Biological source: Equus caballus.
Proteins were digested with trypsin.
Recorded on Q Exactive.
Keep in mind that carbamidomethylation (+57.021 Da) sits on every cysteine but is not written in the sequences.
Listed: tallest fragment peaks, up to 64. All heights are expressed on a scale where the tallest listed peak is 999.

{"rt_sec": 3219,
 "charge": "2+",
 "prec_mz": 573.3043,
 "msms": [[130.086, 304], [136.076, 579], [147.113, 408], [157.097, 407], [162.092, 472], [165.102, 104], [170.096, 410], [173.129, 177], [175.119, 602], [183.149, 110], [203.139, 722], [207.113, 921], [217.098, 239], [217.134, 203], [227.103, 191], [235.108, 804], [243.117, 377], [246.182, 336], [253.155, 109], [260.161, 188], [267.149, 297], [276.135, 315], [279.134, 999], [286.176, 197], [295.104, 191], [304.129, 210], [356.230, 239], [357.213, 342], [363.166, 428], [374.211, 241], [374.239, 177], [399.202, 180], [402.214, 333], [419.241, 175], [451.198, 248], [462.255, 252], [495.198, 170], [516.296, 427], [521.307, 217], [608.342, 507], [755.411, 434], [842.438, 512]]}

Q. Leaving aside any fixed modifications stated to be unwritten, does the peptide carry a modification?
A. None.

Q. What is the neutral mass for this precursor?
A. The value is 1144.594 Da, the product of (m/z − 1.00728) and 2.

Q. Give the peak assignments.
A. y1 +K = 147.113, y2 +V = 246.182, y3 +Q = 374.239, y4 +F = 521.307, y5 +S = 608.342, y6 +F = 755.411, y7 +S = 842.438, b2 +GV = 157.097, y1-NH3 = 130.086, y3-H2O = 356.230, y3-NH3 = 357.213, internal-SFQ = 363.166

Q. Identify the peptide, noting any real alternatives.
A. GVFSFSFQVK, 99%

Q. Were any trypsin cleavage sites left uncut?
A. No.

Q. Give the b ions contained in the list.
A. b2.

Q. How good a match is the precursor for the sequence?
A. Error in ppm: +2.1 (calculated m/z 573.3031).

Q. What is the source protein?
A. Pregnancy zone protein (LOC100061763, F6REX3), residues 520 to 529.